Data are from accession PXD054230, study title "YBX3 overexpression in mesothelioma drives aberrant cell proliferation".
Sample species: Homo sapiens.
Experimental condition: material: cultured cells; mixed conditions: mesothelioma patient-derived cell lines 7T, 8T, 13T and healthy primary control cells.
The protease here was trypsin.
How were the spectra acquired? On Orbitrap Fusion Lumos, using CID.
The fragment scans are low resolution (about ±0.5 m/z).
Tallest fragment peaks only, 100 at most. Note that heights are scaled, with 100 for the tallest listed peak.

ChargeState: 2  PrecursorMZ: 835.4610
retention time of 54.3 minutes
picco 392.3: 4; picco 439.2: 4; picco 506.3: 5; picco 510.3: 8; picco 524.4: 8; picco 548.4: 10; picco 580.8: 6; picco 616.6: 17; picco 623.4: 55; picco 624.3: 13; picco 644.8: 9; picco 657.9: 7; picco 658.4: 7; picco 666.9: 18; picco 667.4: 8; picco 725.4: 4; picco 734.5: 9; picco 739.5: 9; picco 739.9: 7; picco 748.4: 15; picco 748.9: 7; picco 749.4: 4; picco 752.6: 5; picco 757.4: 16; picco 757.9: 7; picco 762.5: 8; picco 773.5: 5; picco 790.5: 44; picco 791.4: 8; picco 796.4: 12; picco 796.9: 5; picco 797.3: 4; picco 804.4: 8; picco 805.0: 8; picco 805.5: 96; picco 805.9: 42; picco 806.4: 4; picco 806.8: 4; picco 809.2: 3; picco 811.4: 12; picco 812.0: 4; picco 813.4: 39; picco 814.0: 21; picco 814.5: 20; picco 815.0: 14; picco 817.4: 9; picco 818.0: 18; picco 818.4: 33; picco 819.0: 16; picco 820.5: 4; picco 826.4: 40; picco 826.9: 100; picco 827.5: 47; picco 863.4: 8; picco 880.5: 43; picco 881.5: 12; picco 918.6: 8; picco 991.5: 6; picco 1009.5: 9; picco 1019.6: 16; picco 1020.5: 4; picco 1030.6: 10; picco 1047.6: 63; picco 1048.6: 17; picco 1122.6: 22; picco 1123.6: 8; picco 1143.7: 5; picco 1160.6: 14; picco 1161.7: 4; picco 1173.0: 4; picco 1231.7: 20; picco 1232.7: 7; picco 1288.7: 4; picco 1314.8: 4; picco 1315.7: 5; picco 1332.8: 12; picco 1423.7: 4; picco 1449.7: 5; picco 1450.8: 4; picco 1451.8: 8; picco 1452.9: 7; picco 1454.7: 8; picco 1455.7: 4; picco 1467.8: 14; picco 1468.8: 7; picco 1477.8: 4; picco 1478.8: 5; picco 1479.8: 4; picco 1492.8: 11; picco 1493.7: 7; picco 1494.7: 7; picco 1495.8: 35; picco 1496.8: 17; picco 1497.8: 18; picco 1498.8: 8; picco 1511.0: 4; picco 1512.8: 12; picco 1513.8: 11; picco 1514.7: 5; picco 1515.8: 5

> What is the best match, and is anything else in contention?
[TMTpro]-SRLEQEIATYR - 0.99

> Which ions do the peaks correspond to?
439.2 -> y3 | 510.3 -> y4 | 623.4 -> y5 | 880.5 -> y7 | 1009.5 -> y8 | 1122.6 -> y9 | 392.3 -> b1 | 548.4 -> b2 | 790.5 -> b4 | 918.6 -> b5 | 1047.6 -> b6 | 1160.6 -> b7 | 1231.7 -> b8 | 616.6 -> b8^2 | 1332.8 -> b9 | 666.9 -> b9^2 | 1495.8 -> b10 | 748.4 -> b10^2 | 734.5 -> y6-H2O | 991.5 -> y8-H2O | 773.5 -> b4-NH3 | 1030.6 -> b6-NH3 | 1143.7 -> b7-NH3 | 1314.8 -> b9-H2O | 1315.7 -> b9-NH3 | 1477.8 -> b10-H2O | 1478.8 -> b10-NH3 | 762.5 -> a4 | 1019.6 -> a6 | 826.9 -> prec-H2O^2 | 624.3 -> y5 iso1 | 791.4 -> b4 iso1 | 881.5 -> y7 iso1 | 1048.6 -> b6 iso1 | 1123.6 -> y9 iso1 | 1161.7 -> b7 iso1 | 1232.7 -> b8 iso1 | 1479.8 -> b10-NH3 iso1 | 1496.8 -> b10 iso1

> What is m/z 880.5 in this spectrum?
That peak, m/z 880.5, is y7: the last 7 residues (QEIATYR), charge 1+.

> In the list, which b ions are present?
b1, b2, b4, b5, b6, b7, b8, b9 and b10.

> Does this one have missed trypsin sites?
Missed cleavages: 1; C-terminal to R2.

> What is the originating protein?
Keratin, type I cytoskeletal 19 (KRT19, P08727), residues 371 to 381.